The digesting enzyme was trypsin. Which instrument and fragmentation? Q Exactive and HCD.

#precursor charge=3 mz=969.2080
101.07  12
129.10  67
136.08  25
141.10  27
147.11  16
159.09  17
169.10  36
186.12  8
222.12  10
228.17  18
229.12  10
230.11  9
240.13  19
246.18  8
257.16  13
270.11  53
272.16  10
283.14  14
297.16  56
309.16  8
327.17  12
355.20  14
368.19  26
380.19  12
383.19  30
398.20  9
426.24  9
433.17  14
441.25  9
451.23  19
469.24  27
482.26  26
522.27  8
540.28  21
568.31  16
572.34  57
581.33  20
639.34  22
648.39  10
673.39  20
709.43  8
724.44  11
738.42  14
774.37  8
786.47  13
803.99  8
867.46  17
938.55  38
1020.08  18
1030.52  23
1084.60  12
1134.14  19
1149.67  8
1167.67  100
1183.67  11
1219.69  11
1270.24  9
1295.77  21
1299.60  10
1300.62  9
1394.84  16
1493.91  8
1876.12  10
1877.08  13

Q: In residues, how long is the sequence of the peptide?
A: 28 amino acid residues.

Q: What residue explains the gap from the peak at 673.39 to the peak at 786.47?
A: The separation is 113.08, consistent with leucine or isoleucine (L/I) at residue mass 113.08.

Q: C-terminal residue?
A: K, lysine.

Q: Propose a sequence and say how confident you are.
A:
* APAQTAVVEYPGDIVVKPGQVLTPTQVK [firm]

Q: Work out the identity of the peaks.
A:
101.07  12 [immonium Q]
129.10  67 [y1-H2O]
136.08  25 [immonium Y]
141.10  27 [a2]
147.11  16 [y1]
159.09  17 [n/a]
169.10  36 [b2]
186.12  8 [n/a]
222.12  10 [b3-H2O]
228.17  18 [y2-H2O]
229.12  10 [int(VE)]
230.11  9 [int(QT)]
240.13  19 [b3]
246.18  8 [y2]
257.16  13 [n/a]
270.11  53 [int(PGD)]
272.16  10 [int(TAV)]
283.14  14 [int(PGQ)]
297.16  56 [int(PAQ)]
309.16  8 [int(PTQ-H2O)]
327.17  12 [int(PTQ)]
355.20  14 [n/a]
368.19  26 [b4]
380.19  12 [n/a]
383.19  30 [int(PGDI)]
398.20  9 [int(PAQT)]
426.24  9 [int(PTQV)]
433.17  14 [int(YPGD)]
441.25  9 [a5]
451.23  19 [b5-H2O]
469.24  27 [b5]
482.26  26 [int(PGDIV)]
522.27  8 [b6-H2O]
540.28  21 [b6]
568.31  16 [int(PAQTAV)]
572.34  57 [y5]
581.33  20 [int(PGDIVV)]
639.34  22 [b7]
648.39  10 [y12++]
673.39  20 [y6]
709.43  8 [n/a]
724.44  11 [n/a]
738.42  14 [b8]
774.37  8 [n/a]
786.47  13 [y7]
803.99  8 [y15++]
867.46  17 [b9]
938.55  38 [y18++]
1020.08  18 [y19++]
1030.52  23 [b10]
1084.60  12 [y20++]
1134.14  19 [y21++]
1149.67  8 [y11-H2O]
1167.67  100 [y11]
1183.67  11 [y22++]
1219.69  11 [n/a]
1270.24  9 [n/a]
1295.77  21 [y12]
1299.60  10 [n/a]
1300.62  9 [n/a]
1394.84  16 [y13]
1493.91  8 [y14]
1876.12  10 [n/a]
1877.08  13 [n/a]

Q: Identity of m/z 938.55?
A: For m/z 938.55, the assignment is y18++: the last 18 residues (PGDIVVKPGQVLTPTQVK), charge 2+.

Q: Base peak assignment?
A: Ion: y11. m/z: 1167.67. Corresponds to the last 11 residues (PGQVLTPTQVK), charge 1+.